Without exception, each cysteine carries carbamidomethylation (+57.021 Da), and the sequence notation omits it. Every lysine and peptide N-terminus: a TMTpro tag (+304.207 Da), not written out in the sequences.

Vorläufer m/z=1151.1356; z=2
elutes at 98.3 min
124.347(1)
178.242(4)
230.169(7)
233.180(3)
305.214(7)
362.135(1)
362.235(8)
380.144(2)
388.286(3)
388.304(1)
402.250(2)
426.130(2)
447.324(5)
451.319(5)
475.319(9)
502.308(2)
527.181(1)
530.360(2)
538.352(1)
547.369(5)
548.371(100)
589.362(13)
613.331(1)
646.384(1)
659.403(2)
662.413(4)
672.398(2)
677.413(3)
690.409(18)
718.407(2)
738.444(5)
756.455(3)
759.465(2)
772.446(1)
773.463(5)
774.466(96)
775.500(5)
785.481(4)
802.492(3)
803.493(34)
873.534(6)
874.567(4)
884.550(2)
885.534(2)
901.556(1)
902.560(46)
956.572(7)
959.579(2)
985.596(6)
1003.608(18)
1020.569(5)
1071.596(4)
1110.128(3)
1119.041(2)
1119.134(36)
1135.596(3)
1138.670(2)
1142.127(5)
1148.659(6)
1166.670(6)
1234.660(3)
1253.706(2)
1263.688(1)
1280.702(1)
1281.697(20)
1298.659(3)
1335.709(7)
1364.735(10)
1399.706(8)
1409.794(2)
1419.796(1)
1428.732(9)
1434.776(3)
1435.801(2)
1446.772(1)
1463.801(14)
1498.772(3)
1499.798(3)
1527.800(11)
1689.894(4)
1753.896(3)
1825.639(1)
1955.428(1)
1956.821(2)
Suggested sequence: GINTLVTYDM[Oxidation]VPEPK, 99%
Chemical formula: C91[13C]14H171N19[15N]4O31S
Theoretical neutral mass: 2300.2583 Da
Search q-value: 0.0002
Protein: Cytochrome c oxidase subunit 5A, mitochondrial (COX5A, P20674)
Species: Homo sapiens
Order not shown by the fragments: none
Matched peaks: 548.371 y2; 774.466 y4; 902.560 b6; 1119.134 prec-64^2+; 803.493 b5; 1281.697 b9; 1003.608 b7; 690.409 b4; 1463.801 b11-64; 589.362 b3; 1527.800 b11; 1364.735 b10-64; 475.319 b2; 1428.732 b10; 1399.706 y9; 362.235 b1; 1335.709 y9-64; 956.572 y6-64; 305.214 whole tag; 873.534 y5; 1148.659 b8-18; 1166.670 b8; 985.596 b7-18; 1020.569 y6; 451.319 y1; 447.324 a2; 775.500 a5; 1142.127 prec-18^2+; 1071.596 y7-64; 874.567 a6; 785.481 b5-18; 662.413 a4; 1689.894 b13-64; 1499.798 a11; 677.413 y3; 1135.596 y7; 1498.772 y10; 756.455 y4-18; 1753.896 b13; 1434.776 y10-64; 1298.659 y8; 1234.660 y8-64; 672.398 b4-18; 1138.670 a8; 659.403 y3-18; 884.550 b6-18; 885.534 b6-17; 1253.706 a9; 426.130 YDM[Oxidation] internal; 380.144 TYD internal; 530.360 y2-18; 1263.688 b9-18; 362.135 DM[Oxidation]V internal; 527.181 TYDM[Oxidation] internal

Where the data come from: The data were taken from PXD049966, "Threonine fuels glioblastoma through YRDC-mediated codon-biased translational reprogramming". Sample source (organism): Homo sapiens. Sample conditions: strain: GSC456; material: glioblastoma stem cells; health: glioblastoma; fraction: 04. Proteolytic enzyme: trypsin. Acquisition: HCD on Orbitrap Fusion Lumos.